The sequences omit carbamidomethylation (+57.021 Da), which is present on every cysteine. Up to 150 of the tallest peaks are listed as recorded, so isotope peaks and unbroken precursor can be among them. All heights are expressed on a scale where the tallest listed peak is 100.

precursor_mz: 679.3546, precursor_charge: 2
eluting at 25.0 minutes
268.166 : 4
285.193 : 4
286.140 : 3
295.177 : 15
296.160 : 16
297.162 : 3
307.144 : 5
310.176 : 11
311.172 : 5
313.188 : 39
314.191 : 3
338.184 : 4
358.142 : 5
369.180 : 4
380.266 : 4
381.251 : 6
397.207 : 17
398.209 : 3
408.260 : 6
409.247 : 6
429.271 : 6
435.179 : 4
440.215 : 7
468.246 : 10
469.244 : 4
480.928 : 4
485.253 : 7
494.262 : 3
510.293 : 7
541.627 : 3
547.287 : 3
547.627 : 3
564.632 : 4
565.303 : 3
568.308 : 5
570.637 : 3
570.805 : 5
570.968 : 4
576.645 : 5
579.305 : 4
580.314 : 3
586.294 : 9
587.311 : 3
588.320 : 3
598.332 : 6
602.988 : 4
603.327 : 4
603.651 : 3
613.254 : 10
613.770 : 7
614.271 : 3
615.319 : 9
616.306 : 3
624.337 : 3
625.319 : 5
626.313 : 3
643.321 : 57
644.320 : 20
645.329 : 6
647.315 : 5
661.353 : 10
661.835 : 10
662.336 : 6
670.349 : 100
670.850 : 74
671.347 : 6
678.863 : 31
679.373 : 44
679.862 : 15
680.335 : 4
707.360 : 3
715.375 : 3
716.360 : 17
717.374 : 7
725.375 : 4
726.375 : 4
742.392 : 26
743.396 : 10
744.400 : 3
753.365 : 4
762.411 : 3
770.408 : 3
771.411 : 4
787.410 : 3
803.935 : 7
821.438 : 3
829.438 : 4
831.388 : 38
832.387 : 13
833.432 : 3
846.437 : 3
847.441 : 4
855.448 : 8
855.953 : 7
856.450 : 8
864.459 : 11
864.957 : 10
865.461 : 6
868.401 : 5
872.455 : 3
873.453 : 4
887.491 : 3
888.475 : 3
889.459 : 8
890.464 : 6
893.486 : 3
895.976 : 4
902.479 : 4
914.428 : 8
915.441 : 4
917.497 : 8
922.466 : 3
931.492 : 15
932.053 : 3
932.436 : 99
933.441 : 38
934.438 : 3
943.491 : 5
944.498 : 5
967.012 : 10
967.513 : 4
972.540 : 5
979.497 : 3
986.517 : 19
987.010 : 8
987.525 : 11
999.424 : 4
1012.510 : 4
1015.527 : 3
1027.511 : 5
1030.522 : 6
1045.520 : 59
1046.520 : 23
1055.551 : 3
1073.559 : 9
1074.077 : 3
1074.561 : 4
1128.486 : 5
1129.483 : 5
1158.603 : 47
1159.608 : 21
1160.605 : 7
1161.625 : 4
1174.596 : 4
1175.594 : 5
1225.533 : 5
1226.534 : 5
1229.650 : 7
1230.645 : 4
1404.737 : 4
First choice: QALLTDTFASYK (secure)
Mods: none
Monoisotopic mass: 1356.6925 Da
Intensity explained: 51%
Bonds covered: 10 of 11
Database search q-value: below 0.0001
Measured neutral mass: 1356.695 Da
Order not shown by the fragments: Y11-K12
Fragment annotation:
m/z 285.193: a(3)
m/z 295.177: b(3)-H2O
m/z 296.160: b(3)-NH3
m/z 297.162: b(3)-NH3 isotope
m/z 310.176: y(2)
m/z 313.188: b(3)
m/z 314.191: b(3) isotope
m/z 397.207: y(3)
m/z 398.209: y(3) isotope
m/z 408.260: b(4)-H2O
m/z 409.247: b(4)-NH3
m/z 468.246: y(4)
m/z 510.293: b(5)-NH3
m/z 570.805: y(10)-H2O^2+
m/z 615.319: y(5)
m/z 624.337: b(6)-H2O
m/z 625.319: b(6)-NH3
m/z 670.349: precursor-H2O^2+
m/z 670.850: precursor-H2O^2+ isotope
m/z 671.347: precursor-H2O^2+ 2nd isotope
m/z 716.360: y(6)
m/z 831.388: y(7)
m/z 832.387: y(7) isotope
m/z 872.455: b(8)-H2O
m/z 873.453: b(8)-H2O isotope
m/z 914.428: y(8)-H2O
m/z 932.436: y(8)
m/z 933.441: y(8) isotope
m/z 934.438: y(8) 2nd isotope
m/z 943.491: b(9)-H2O
m/z 944.498: b(9)-H2O isotope
m/z 1027.511: y(9)-H2O
m/z 1030.522: b(10)-H2O
m/z 1045.520: y(9)
m/z 1046.520: y(9) isotope
m/z 1158.603: y(10)
m/z 1159.608: y(10) isotope
m/z 1160.605: y(10) 2nd isotope
m/z 1229.650: y(11)
m/z 1230.645: y(11) isotope

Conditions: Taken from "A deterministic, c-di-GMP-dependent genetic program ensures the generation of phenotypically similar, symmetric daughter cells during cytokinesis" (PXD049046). Taxonomy: Myxococcus xanthus. The proteins underwent trypsin digestion. Measured on Orbitrap Exploris 480 (HCD).